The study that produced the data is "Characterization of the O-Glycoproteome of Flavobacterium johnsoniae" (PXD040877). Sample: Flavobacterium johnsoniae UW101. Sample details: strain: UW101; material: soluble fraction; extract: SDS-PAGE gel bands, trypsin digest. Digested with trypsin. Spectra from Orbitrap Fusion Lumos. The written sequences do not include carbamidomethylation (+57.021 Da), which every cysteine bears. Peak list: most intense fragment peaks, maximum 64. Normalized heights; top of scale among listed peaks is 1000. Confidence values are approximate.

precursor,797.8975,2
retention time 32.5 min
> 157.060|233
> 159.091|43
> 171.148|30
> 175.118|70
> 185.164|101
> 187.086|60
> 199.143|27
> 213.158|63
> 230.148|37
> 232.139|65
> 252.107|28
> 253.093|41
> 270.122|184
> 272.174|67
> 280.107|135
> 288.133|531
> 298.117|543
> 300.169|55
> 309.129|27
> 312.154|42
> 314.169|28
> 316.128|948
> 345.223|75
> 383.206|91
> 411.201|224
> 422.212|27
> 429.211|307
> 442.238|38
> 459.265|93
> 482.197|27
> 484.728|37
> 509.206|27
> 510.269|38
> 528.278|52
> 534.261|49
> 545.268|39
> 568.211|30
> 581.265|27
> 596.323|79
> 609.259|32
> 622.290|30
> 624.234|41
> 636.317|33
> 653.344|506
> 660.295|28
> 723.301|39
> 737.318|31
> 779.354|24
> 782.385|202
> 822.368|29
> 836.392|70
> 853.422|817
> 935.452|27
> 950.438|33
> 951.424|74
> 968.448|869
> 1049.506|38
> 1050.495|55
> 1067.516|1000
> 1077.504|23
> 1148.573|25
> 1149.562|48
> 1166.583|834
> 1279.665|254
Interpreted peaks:
175.12: y1
232.14: y2
345.22: y3
459.27: y4
596.32: y5
653.34: y6
782.39: y7
853.42: y8
968.45: y9
484.73: y9 2+
1067.52: y10
534.26: y10 2+
1166.58: y11
1279.67: y12
316.13: b2
429.21: b3
528.28: b4
442.24: y4-NH3
636.32: y6-NH3
836.39: y8-NH3
950.44: y9-H2O
951.42: y9-NH3
1049.51: y10-H2O
1050.50: y10-NH3
1148.57: y11-H2O
1149.56: y11-NH3
298.12: b2-H2O
411.20: b3-H2O
510.27: b4-H2O
288.13: a2
171.15: internal-VV-CO
185.16: internal-IV-CO
199.14: internal-VV
213.16: internal-IV
252.11: internal-HN
272.17: internal-WI-CO
300.17: internal-WI
309.13: internal-GHN
314.17: internal-VVD
422.21: internal-GHNL
159.09: Imm-W
Suggested sequence: EWIVVDAEGHNLGR (prob. 99%)
Mods: none
Calculated monoisotopic mass: 1593.7900 Da
Intensity explained: 87%
Backbone bonds with an ion: 12 of 13
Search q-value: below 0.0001
Taxon: Flavobacterium johnsoniae
Neutral mass: 1593.780 Da